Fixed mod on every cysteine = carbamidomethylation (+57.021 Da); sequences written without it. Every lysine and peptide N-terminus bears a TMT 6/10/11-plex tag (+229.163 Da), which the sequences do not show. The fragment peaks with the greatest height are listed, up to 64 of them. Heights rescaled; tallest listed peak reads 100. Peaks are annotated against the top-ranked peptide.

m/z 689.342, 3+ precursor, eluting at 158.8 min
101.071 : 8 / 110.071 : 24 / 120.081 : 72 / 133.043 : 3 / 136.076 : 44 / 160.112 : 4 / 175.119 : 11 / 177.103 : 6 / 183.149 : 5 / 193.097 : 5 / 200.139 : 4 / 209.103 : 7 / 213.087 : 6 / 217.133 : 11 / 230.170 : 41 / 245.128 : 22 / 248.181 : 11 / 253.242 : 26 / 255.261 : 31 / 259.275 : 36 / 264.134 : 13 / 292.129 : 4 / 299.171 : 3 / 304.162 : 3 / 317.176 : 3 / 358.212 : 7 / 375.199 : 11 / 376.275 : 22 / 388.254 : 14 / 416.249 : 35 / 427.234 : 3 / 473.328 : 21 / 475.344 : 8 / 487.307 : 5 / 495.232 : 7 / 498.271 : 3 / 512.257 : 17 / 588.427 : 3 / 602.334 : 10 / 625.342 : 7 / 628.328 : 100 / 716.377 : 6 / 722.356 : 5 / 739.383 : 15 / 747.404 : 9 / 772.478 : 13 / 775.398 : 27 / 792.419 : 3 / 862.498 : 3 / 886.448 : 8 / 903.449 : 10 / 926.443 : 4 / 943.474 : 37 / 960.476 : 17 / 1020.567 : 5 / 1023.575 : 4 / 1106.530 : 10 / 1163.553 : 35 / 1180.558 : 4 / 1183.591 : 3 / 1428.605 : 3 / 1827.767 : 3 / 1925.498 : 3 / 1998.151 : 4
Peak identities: 175.119: y1+ +R, 304.162: y2+ +E, 375.199: y3+ +A, 512.257: y4+ +H, 625.342: y5+ +L, 739.383: y6+ +N, 886.448: y7+ +F, 943.474: y8+ +G, 1106.530: y9+ +Y, 1163.553: y10+ +G, 416.249: b1+ +W, 628.328: b3+ +PD, 775.398: b4+ +F, 903.449: b5+ +Q, 960.476: b6+ +G, 1180.558: b8+ +YG, 495.232: y4-NH3+, 722.356: y6-NH3+, 926.443: y8-NH3+, 388.254: a1+, 747.404: a4+, 209.103: int(HA), 213.087: int(PD), 101.071: immonium Q, 110.071: immonium H, 120.081: immonium F, 136.076: immonium Y, 230.170: whole tag
Putative IDs:
* WPDFQGYGFNLHAER | very high, 99%
PTMs: only the fixed ones; Formula: C94[13C]4H133N24[15N]O25; Share of listed intensity explained: 65%; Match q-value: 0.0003; Protein match: Na(+)/H(+) exchange regulatory cofactor NHE-RF1 (MGAL_10B090183, A0A8B6EU84); Taxon: Mytilus galloprovincialis; Measured neutral mass: 2065.004 Da

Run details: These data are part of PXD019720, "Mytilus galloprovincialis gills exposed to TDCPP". The sample analysed here came from Mytilus galloprovincialis. The enzyme used for digestion was trypsin. The data come from LTQ Orbitrap Elite.